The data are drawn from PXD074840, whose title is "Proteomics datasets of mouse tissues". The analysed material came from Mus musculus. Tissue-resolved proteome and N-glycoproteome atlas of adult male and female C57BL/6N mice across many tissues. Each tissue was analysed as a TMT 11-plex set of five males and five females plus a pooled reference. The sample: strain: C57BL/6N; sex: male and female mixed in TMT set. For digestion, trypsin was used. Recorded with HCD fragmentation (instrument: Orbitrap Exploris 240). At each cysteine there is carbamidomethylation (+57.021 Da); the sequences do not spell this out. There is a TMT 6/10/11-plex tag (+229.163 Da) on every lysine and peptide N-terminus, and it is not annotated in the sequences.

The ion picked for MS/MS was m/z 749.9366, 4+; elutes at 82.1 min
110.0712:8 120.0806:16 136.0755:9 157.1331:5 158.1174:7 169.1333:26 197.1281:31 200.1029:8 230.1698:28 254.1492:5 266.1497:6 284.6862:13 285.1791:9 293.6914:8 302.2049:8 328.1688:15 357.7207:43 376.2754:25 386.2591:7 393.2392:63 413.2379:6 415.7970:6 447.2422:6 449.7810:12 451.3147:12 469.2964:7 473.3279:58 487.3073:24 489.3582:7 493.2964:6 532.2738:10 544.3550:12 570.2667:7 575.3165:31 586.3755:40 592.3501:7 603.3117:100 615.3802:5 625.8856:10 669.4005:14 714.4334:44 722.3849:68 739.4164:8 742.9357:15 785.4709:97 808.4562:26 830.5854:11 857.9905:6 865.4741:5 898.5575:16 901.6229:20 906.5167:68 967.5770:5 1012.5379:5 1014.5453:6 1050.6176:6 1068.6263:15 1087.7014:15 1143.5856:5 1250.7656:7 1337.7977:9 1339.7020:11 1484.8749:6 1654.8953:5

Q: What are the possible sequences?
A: GVTVQALSTVPVMFSYWAKPK
P(correct): 99%
Could also be: none found

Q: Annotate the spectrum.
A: imm F (120.0806), imm Y (136.0755), internal VP-CO (169.1333), internal VP (197.1281), internal QA (200.1029), intact tag (230.1698), internal PVM (328.1688), y(1) (376.2754), b(2) (386.2591), y(3)^2+ (415.7970), y(4)^2+ (451.3147), b(3)-H2O (469.2964), y(2) (473.3279), b(3) (487.3073), y(5)^2+ (544.3550), b(4) (586.3755), internal WAK (615.3802), y(6)^2+ (625.8856), y(7)^2+ (669.4005), b(5) (714.4334), y(8)^2+ (742.9357), b(6) (785.4709), y(9)^2+ (808.4562), y(3) (830.5854), y(10)^2+ (857.9905), b(7) (898.5575), y(4) (901.6229), y(11)^2+ (906.5167), b(8)-H2O (967.5770), b(9)-H2O (1068.6263), y(5) (1087.7014), y(6) (1250.7656), y(7) (1337.7977), y(8) (1484.8749)

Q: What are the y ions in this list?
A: y1, y2, y3, y4, y5, y6, y7, y8, y9, y10 and y11.

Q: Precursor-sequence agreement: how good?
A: The theoretical m/z is 749.9367, which gives an error of -0.2 ppm.